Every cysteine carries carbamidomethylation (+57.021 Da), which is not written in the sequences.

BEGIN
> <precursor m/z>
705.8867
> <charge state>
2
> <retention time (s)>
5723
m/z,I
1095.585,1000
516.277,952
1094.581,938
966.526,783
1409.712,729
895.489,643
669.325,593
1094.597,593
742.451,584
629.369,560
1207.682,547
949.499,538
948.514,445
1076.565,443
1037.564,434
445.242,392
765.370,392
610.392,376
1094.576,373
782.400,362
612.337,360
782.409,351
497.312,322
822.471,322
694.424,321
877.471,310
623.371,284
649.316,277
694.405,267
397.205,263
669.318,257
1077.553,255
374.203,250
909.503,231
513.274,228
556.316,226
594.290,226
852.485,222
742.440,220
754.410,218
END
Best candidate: ANSPLGEILAAGLAN
Conf.: 99%
Modifications: none | Elemental formula: C61H103N17O21 | Monoisotopic mass: 1409.7514 Da | Intensity explained: 64% | Cleavages seen: 7 of 14 | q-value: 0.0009 | Observed mass: 1409.759 Da | Specificity: one end was not made by the enzyme
Ion assignments:
* 374.203 = y4+
* 445.242 = y5+
* 516.277 = y6+
* 629.369 = y7+
* 742.451 = y8+
* 669.318 = b7+
* 782.400 = b8+
* 895.489 = b9+
* 966.526 = b10+
* 1037.564 = b11+
* 1094.581 = b12+
* 1207.682 = b13+
* 612.337 = y7-NH3+
* 765.370 = b8-NH3+
* 877.471 = b9-H2O+
* 948.514 = b10-H2O+
* 949.499 = b10-NH3+
* 1076.565 = b12-H2O+
* 1077.553 = b12-NH3+
* 754.410 = a8+
* 397.205 = PLGE internal
* 1095.585 = b12+ 13C

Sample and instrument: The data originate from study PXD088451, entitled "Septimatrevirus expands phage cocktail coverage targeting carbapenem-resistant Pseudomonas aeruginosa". The digest was prepared with trypsin. Run on timsTOF HT.